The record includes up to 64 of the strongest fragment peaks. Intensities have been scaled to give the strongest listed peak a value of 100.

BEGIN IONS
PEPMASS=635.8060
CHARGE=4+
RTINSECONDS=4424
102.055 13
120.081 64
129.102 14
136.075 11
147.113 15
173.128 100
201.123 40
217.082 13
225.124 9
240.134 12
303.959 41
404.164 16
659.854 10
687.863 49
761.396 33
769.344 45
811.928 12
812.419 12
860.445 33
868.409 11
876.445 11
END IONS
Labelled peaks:
  102.06 imm(E)
  120.08 imm(F)
  173.13 a2
  201.12 b2
  217.08 internal ES
  687.86 y12^2
  761.40 y13^2
  811.93 y14^2
  860.45 y7
  876.45 y15^2
Best hit: SLEDESQETFGSLEKENLESLR
Est. probability: 90%
Mods: none; Precursor mass error: +0.9 ppm; Backbone bonds with an ion: 6 of 21; Source protein: Nestin (Nes, Q6P5H2); Position in protein: 1010-1031; Taxon: Mus musculus; Neutral mass: 2539.195 Da; Stretches of unproven order: S1-L2, E3-Q7, G11-K15, E16-R22

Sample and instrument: In terms of species, the sample is from Mus musculus. The sample: strain: mHippoE-2; material: hippocampal cell line lysate; extract: RNA pulldown, streptavidin-agarose, biotin elution. Cleavage enzyme: trypsin. The measurements were made on Q Exactive HF.